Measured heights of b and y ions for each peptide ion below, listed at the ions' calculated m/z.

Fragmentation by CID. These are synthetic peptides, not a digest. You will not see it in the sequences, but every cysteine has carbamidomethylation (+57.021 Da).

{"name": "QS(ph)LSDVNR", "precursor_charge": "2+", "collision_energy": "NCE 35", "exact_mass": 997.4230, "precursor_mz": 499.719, "mz_array": [175.119,252.132,289.162,295.648,296.064,352.190,388.230,409.148,435.689,503.257,590.289,611.207,703.373,710.276,824.319,870.372], "intensity_array": [200,40,999,30,50,70,879,40,60,190,959,120,190,20,20,50], "ann": ["y1","y4++","y2","y5++","b2","y6++","y3","b3","y7++","y4","y5","b5","y6","b6","b7","y7"]}

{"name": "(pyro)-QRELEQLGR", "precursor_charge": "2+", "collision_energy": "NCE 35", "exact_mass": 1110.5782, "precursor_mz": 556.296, "mz_array": [175.119,232.140,268.140,320.158,345.224,384.188,397.183,440.730,473.283,510.267,602.326,639.310,715.410,767.368,844.452,880.452,937.474], "intensity_array": [120,240,410,20,300,10,210,20,999,220,539,809,529,490,669,360,410], "ann": ["y1","y2","b2","b5++","y3","b6++","b3","b7++","y4","b4","y5","b5","y6","b6","y7","b7","b8"]}

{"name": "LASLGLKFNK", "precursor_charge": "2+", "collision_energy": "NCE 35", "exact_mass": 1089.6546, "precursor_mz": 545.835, "mz_array": [185.128,261.156,272.160,353.716,408.224,410.258,415.760,442.266,453.774,472.782,489.293,536.319,555.350,649.403,683.445,706.425,819.509,830.513,906.541,944.556,977.578], "intensity_array": [125,125,125,54,143,89,36,54,981,54,446,999,36,89,71,500,125,232,321,125,36], "ann": ["b2","y2","b3","y6++","y3","y7++","b8++","b5","y8++","b9++","y9++","y4","b6","y5","b7","y6","y7","b8","y8","b9","y9"]}